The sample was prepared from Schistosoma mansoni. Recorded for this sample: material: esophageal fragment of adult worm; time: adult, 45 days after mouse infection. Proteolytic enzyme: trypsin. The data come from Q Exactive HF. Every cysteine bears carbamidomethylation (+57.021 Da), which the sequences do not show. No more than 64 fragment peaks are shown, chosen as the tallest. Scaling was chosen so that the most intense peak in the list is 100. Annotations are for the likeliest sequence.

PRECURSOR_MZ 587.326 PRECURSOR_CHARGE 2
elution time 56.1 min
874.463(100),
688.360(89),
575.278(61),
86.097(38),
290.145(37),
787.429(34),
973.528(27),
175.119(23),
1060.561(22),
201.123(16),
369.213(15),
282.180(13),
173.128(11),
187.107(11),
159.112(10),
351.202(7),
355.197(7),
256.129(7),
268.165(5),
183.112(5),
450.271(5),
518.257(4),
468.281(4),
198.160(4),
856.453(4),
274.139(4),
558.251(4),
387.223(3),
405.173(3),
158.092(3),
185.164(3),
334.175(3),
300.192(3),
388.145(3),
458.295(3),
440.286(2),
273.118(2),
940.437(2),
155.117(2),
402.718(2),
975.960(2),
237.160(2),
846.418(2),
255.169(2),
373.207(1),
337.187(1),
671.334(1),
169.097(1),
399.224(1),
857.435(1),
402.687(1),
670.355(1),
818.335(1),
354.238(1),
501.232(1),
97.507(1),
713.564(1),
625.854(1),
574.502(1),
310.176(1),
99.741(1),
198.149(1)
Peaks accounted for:
175.12	y1 +R
290.15	y2 +D
405.17	y3 +D
518.26	y4 +L
575.28	y5 +G
688.36	y6 +I
787.43	y7 +V
874.46	y8 +S
973.53	y9 +V
1060.56	y10 +S
201.12	b2 +LS
300.19	b3 +V
387.22	b4 +S
158.09	y1-NH3
273.12	y2-NH3
388.15	y3-NH3
501.23	y4-NH3
558.25	y5-NH3
670.36	y6-H2O
671.33	y6-NH3
856.45	y8-H2O
857.44	y8-NH3
183.11	b2-H2O
282.18	b3-H2O
369.21	b4-H2O
468.28	b5-H2O
173.13	a2
159.11	int(SV-CO)
169.10	int(SV-H2O)
187.11	int(SV)
256.13	int(SVS-H2O)
274.14	int(SVS)
373.21	int(SVSV)
399.22	int(IGLD)
86.10	immonium L/I
Peptide matches:
#1 LSVSVIGLDDR (0.99)
Mods: none; Chemical formula: C50H88N14O18; Matched intensity: 90%